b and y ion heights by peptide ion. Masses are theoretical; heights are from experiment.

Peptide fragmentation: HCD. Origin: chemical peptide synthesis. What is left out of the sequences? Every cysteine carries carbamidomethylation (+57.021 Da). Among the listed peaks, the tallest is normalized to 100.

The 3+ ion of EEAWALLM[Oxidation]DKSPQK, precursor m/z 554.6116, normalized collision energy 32
mz:573.813, rel_int:100, assignment:y10++
mz:481.752, rel_int:48, assignment:y8++
mz:538.294, rel_int:48, assignment:y9++
mz:702.371, rel_int:39, assignment:y12++
mz:702.378, rel_int:39, assignment:y6+
mz:372.224, rel_int:25, assignment:y3+
mz:666.853, rel_int:25, assignment:y11++
mz:849.413, rel_int:23, assignment:y7+
mz:230.132, rel_int:22, assignment:y4++
mz:147.113, rel_int:21, assignment:y1+
mz:259.092, rel_int:20, assignment:b2+
mz:962.498, rel_int:20, assignment:y8+
mz:459.256, rel_int:18, assignment:y4+
mz:425.210, rel_int:16, assignment:y7++
mz:587.351, rel_int:14, assignment:y5+
mz:1075.582, rel_int:7, assignment:y9+
mz:330.130, rel_int:5, assignment:b3+
mz:1146.619, rel_int:4, assignment:y10+
mz:275.171, rel_int:3, assignment:y2+
mz:645.805, rel_int:1, assignment:b11++
mz:587.246, rel_int:1, assignment:b5+
mz:700.330, rel_int:1, assignment:b6+
mz:351.693, rel_int:1, assignment:y6++
mz:294.179, rel_int:1, assignment:y5++

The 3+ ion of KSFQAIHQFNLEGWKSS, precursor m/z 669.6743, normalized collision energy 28
mz:470.754, rel_int:100, assignment:b8++
mz:601.309, rel_int:100, assignment:b10++
mz:750.883, rel_int:95, assignment:b13++
mz:843.923, rel_int:75, assignment:b14++
mz:939.960, rel_int:73, assignment:y16++
mz:321.177, rel_int:65, assignment:y3+
mz:812.441, rel_int:60, assignment:b7+
mz:657.851, rel_int:57, assignment:b11++
mz:193.082, rel_int:51, assignment:y2+
mz:722.373, rel_int:47, assignment:b12++
mz:675.382, rel_int:44, assignment:b6+
mz:544.288, rel_int:41, assignment:b9++
mz:564.278, rel_int:40, assignment:y5+
mz:406.724, rel_int:39, assignment:b7++
mz:1067.516, rel_int:36, assignment:y9+
mz:562.298, rel_int:32, assignment:b5+
mz:920.447, rel_int:31, assignment:y8+
mz:106.050, rel_int:30, assignment:y1+
mz:693.320, rel_int:27, assignment:y6+
mz:216.134, rel_int:25, assignment:b2+
mz:896.444, rel_int:22, assignment:y15++
mz:806.404, rel_int:17, assignment:y7+
mz:666.820, rel_int:16, assignment:y11++
mz:723.362, rel_int:13, assignment:y12++
mz:1195.574, rel_int:13, assignment:y10+
mz:507.256, rel_int:10, assignment:y4+

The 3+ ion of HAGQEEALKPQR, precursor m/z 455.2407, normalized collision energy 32
mz:400.230, rel_int:100, assignment:y3+
mz:528.325, rel_int:38, assignment:y4+
mz:613.828, rel_int:36, assignment:y11++
mz:578.309, rel_int:34, assignment:y10++
mz:723.306, rel_int:30, assignment:b7+
mz:209.103, rel_int:27, assignment:b2+
mz:523.226, rel_int:22, assignment:b5+
mz:641.409, rel_int:20, assignment:y5+
mz:836.390, rel_int:18, assignment:b8+
mz:175.119, rel_int:18, assignment:y1+
mz:712.446, rel_int:18, assignment:y6+
mz:652.269, rel_int:18, assignment:b6+
mz:394.183, rel_int:16, assignment:b4+
mz:356.727, rel_int:10, assignment:y6++
mz:841.489, rel_int:9, assignment:y7+
mz:264.666, rel_int:7, assignment:y4++
mz:303.178, rel_int:7, assignment:y2+
mz:266.125, rel_int:6, assignment:b3+
mz:200.619, rel_int:6, assignment:y3++
mz:321.208, rel_int:6, assignment:y5++
mz:485.769, rel_int:5, assignment:y8++
mz:262.117, rel_int:5, assignment:b5++
mz:421.248, rel_int:4, assignment:y7++
mz:326.638, rel_int:4, assignment:b6++

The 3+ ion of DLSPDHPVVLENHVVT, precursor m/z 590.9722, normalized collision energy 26
mz:771.899, rel_int:100, assignment:y14++
mz:728.383, rel_int:44, assignment:y13++
mz:229.118, rel_int:41, assignment:b2+
mz:316.150, rel_int:15, assignment:b3+
mz:120.066, rel_int:7, assignment:y1+
mz:622.343, rel_int:6, assignment:y11++
mz:1106.620, rel_int:5, assignment:y10+
mz:826.426, rel_int:5, assignment:b15++
mz:811.431, rel_int:4, assignment:y7+
mz:776.891, rel_int:4, assignment:b14++
mz:110.071, rel_int:4, assignment:Imm-H
mz:698.347, rel_int:4, assignment:y6+
mz:219.134, rel_int:3, assignment:y2+
mz:727.357, rel_int:3, assignment:b13++
mz:910.499, rel_int:3, assignment:y8+
mz:553.814, rel_int:2, assignment:y10++
mz:569.304, rel_int:2, assignment:y5+
mz:679.857, rel_int:2, assignment:y12++
mz:960.479, rel_int:2, assignment:b9+
mz:406.219, rel_int:1, assignment:y7++
mz:455.261, rel_int:1, assignment:y4+
mz:861.410, rel_int:1, assignment:b8+
mz:413.203, rel_int:1, assignment:b4+
mz:480.743, rel_int:1, assignment:b9++
mz:431.209, rel_int:1, assignment:b8++
mz:665.289, rel_int:1, assignment:b6+
mz:318.202, rel_int:1, assignment:y3+
mz:455.753, rel_int:1, assignment:y8++

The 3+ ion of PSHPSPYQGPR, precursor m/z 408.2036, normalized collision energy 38
mz:457.252, rel_int:100, assignment:y4+
mz:329.193, rel_int:90, assignment:y3+
mz:175.119, rel_int:71, assignment:y1+
mz:717.368, rel_int:64, assignment:y6+
mz:620.315, rel_int:56, assignment:y5+
mz:322.151, rel_int:55, assignment:b3+
mz:506.236, rel_int:46, assignment:b5+
mz:253.622, rel_int:31, assignment:b5++
mz:302.148, rel_int:24, assignment:b6++
mz:272.172, rel_int:20, assignment:y2+
mz:359.188, rel_int:17, assignment:y6++
mz:185.092, rel_int:15, assignment:b2+
mz:476.220, rel_int:13, assignment:b9++
mz:603.289, rel_int:13, assignment:b6+
mz:901.453, rel_int:11, assignment:y8+
mz:804.400, rel_int:8, assignment:y7+
mz:165.100, rel_int:4, assignment:y3++
mz:136.589, rel_int:4, assignment:y2++

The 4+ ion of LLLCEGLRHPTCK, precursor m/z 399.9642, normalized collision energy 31
mz:629.295, rel_int:100, assignment:y10++
mz:549.280, rel_int:34, assignment:y9++
mz:685.837, rel_int:29, assignment:y11++
mz:484.758, rel_int:24, assignment:y8++
mz:457.560, rel_int:24, assignment:y11+++
mz:505.244, rel_int:22, assignment:y4+
mz:307.143, rel_int:14, assignment:y2+
mz:253.126, rel_int:14, assignment:y4++
mz:227.175, rel_int:13, assignment:b2+
mz:147.113, rel_int:13, assignment:y1+
mz:419.866, rel_int:9, assignment:y10+++
mz:408.191, rel_int:6, assignment:y3+
mz:495.255, rel_int:3, assignment:y12+++

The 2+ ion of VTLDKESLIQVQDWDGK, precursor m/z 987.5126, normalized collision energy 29
mz:204.134, rel_int:100, assignment:y2+
mz:1088.537, rel_int:99, assignment:y9+
mz:773.399, rel_int:98, assignment:y13++
mz:773.404, rel_int:98, assignment:b7+
mz:505.241, rel_int:88, assignment:y4+
mz:686.372, rel_int:88, assignment:b6+
mz:147.113, rel_int:85, assignment:y1+
mz:1417.696, rel_int:84, assignment:y12+
mz:830.912, rel_int:83, assignment:y14++
mz:937.978, rel_int:83, assignment:y16++
mz:847.394, rel_int:80, assignment:y7+
mz:748.326, rel_int:80, assignment:y6+
mz:975.453, rel_int:80, assignment:y8+
mz:887.455, rel_int:79, assignment:y15++
mz:1288.653, rel_int:66, assignment:y11+
mz:557.329, rel_int:55, assignment:b5+
mz:886.488, rel_int:53, assignment:b8+
mz:201.123, rel_int:53, assignment:b2+
mz:999.572, rel_int:50, assignment:b9+
mz:319.161, rel_int:39, assignment:y3+
mz:620.267, rel_int:38, assignment:y5+

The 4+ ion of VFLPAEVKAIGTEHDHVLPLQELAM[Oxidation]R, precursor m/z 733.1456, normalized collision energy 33
mz:247.144, rel_int:100, assignment:b2+
mz:857.451, rel_int:39, assignment:y23+++
mz:973.514, rel_int:27, assignment:y8+
mz:487.260, rel_int:17, assignment:y8++
mz:635.318, rel_int:15, assignment:y5+
mz:895.146, rel_int:14, assignment:y24+++
mz:763.377, rel_int:14, assignment:y6+
mz:1087.573, rel_int:14, assignment:y19++
mz:506.276, rel_int:11, assignment:y4+
mz:1086.598, rel_int:10, assignment:y9+
mz:1023.525, rel_int:10, assignment:y18++
mz:360.228, rel_int:10, assignment:b3+
mz:393.191, rel_int:9, assignment:y3+
mz:931.465, rel_int:8, assignment:y16++
mz:661.866, rel_int:5, assignment:y11++
mz:979.031, rel_int:5, assignment:b18++
mz:922.489, rel_int:5, assignment:b17++
mz:988.007, rel_int:5, assignment:y17++
mz:175.119, rel_int:5, assignment:y1+
mz:876.461, rel_int:4, assignment:y7+
mz:872.954, rel_int:4, assignment:b16++
mz:852.430, rel_int:4, assignment:y14++
mz:1137.107, rel_int:4, assignment:y20++
mz:1185.666, rel_int:3, assignment:y10+
mz:944.169, rel_int:3, assignment:y25+++
mz:787.909, rel_int:3, assignment:y13++
mz:543.802, rel_int:3, assignment:y9++
mz:1201.628, rel_int:3, assignment:y21++
mz:825.100, rel_int:3, assignment:y22+++
mz:801.421, rel_int:2, assignment:y21+++
mz:1322.725, rel_int:2, assignment:y11+
mz:1285.673, rel_int:2, assignment:y23++
mz:756.429, rel_int:2, assignment:b7+
mz:322.154, rel_int:2, assignment:y2+
mz:725.384, rel_int:2, assignment:y19+++
mz:657.361, rel_int:2, assignment:b6+
mz:602.305, rel_int:1, assignment:y15+++
mz:719.380, rel_int:1, assignment:y12++
mz:253.641, rel_int:1, assignment:y4++
mz:1237.147, rel_int:1, assignment:y22++
mz:902.954, rel_int:1, assignment:y15++
mz:382.192, rel_int:1, assignment:y6++
mz:804.425, rel_int:1, assignment:b15++
mz:758.407, rel_int:1, assignment:y20+++
mz:653.023, rel_int:1, assignment:b18+++
mz:582.305, rel_int:1, assignment:b16+++

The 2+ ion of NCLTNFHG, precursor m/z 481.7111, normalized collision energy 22
mz:275.081, rel_int:100, assignment:b2+
mz:688.341, rel_int:98, assignment:y6+
mz:575.257, rel_int:87, assignment:y5+
mz:424.690, rel_int:39, assignment:y7++
mz:388.165, rel_int:28, assignment:b3+
mz:474.210, rel_int:23, assignment:y4+
mz:444.195, rel_int:11, assignment:b7++
mz:360.167, rel_int:11, assignment:y3+
mz:213.098, rel_int:10, assignment:y2+
mz:489.213, rel_int:7, assignment:b4+
mz:848.372, rel_int:4, assignment:y7+
mz:750.324, rel_int:1, assignment:b6+
mz:344.674, rel_int:1, assignment:y6++
mz:603.255, rel_int:1, assignment:b5+
mz:288.132, rel_int:1, assignment:y5++

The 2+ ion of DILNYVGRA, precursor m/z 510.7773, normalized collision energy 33
mz:679.352, rel_int:100, assignment:y6+
mz:792.436, rel_int:76, assignment:y7+
mz:565.309, rel_int:62, assignment:y5+
mz:229.118, rel_int:55, assignment:b2+
mz:402.246, rel_int:42, assignment:y4+
mz:303.178, rel_int:33, assignment:y3+
mz:342.202, rel_int:8, assignment:b3+
mz:775.398, rel_int:8, assignment:b7+
mz:456.245, rel_int:3, assignment:b4+
mz:396.722, rel_int:3, assignment:y7++
mz:619.309, rel_int:2, assignment:b5+
mz:246.156, rel_int:2, assignment:y2+
mz:340.180, rel_int:1, assignment:y6++
mz:905.520, rel_int:1, assignment:y8+
mz:283.158, rel_int:1, assignment:y5++

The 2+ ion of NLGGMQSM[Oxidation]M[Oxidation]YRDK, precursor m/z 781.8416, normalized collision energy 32
mz:668.278, rel_int:100, assignment:y11++
mz:228.134, rel_int:86, assignment:b2+
mz:1335.549, rel_int:50, assignment:y11+
mz:724.820, rel_int:38, assignment:y12++
mz:1090.466, rel_int:21, assignment:y8+
mz:1278.528, rel_int:20, assignment:y10+
mz:962.407, rel_int:20, assignment:y7+
mz:728.340, rel_int:15, assignment:y5+
mz:473.218, rel_int:13, assignment:b5+
mz:342.177, rel_int:12, assignment:b4+
mz:285.156, rel_int:12, assignment:b3+
mz:147.113, rel_int:10, assignment:y1+

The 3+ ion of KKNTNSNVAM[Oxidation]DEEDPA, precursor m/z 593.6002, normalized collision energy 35
mz:187.108, rel_int:100, assignment:y2+
mz:796.846, rel_int:8, assignment:b14++
mz:610.290, rel_int:6, assignment:b11++
mz:302.135, rel_int:6, assignment:y3+
mz:129.102, rel_int:4, assignment:b2++
mz:886.474, rel_int:4, assignment:b8+
mz:674.812, rel_int:3, assignment:b12++
mz:957.511, rel_int:3, assignment:b9+
mz:479.259, rel_int:2, assignment:b9++
mz:552.777, rel_int:2, assignment:b10++
mz:739.333, rel_int:2, assignment:b13++
mz:257.197, rel_int:2, assignment:b2+
mz:787.406, rel_int:1, assignment:b7+
mz:443.741, rel_int:1, assignment:b8++
mz:586.331, rel_int:1, assignment:b5+
mz:371.240, rel_int:1, assignment:b3+
mz:186.124, rel_int:1, assignment:b3++
mz:394.206, rel_int:1, assignment:b7++
mz:1104.547, rel_int:1, assignment:b10+
mz:472.288, rel_int:1, assignment:b4+
mz:673.363, rel_int:1, assignment:b6+
mz:337.185, rel_int:1, assignment:b6++
mz:1219.574, rel_int:1, assignment:b11+

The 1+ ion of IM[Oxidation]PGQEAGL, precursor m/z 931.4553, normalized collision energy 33
mz:671.336, rel_int:100, assignment:y7+
mz:261.127, rel_int:14, assignment:b2+
mz:517.262, rel_int:4, assignment:y5+
mz:189.123, rel_int:4, assignment:y2+
mz:415.201, rel_int:3, assignment:b4+
mz:543.260, rel_int:3, assignment:b5+
mz:260.160, rel_int:2, assignment:y3+
mz:800.361, rel_int:2, assignment:b8+
mz:574.283, rel_int:2, assignment:y6+
mz:358.180, rel_int:1, assignment:b3+